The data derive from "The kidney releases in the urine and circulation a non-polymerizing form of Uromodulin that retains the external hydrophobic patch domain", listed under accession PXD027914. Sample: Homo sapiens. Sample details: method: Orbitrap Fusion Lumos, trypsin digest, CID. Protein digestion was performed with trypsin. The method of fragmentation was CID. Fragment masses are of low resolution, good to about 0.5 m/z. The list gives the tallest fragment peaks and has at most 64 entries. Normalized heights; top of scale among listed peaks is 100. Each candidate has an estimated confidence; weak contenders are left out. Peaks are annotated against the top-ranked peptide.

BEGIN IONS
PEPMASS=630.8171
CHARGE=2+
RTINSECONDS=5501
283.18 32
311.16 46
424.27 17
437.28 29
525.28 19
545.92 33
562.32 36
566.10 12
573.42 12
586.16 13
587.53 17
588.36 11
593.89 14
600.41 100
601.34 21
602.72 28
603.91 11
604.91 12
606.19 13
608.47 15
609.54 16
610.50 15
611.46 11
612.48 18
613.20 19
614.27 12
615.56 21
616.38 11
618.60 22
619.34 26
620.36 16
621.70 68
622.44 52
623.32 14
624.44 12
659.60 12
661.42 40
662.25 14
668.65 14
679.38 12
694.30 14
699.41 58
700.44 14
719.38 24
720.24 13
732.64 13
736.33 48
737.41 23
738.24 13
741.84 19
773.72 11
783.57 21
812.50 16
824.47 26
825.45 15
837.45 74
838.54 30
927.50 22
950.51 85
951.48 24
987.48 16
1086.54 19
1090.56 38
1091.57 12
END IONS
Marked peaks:
283.18  a2
311.16  b2
424.27  b3
525.28  b4
621.70  prec-H2O 2+
679.38  y5
719.38  y6-NH3
720.24  y6-NH3 isotope
736.33  y6
737.41  y6 isotope
837.45  y7
838.54  y7 isotope
950.51  y8
951.48  y8 isotope
1086.54  b9
Top candidate: FYLTGEEVFR, very strong, 99%
Monoisotopic mass: 1259.6186 Da
Precursor error: +0.8 ppm
Share of listed intensity explained: 34%
Bonds covered: 5 of 9
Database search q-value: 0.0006
Observed mass: 1259.620 Da
Specificity: one end was not made by the enzyme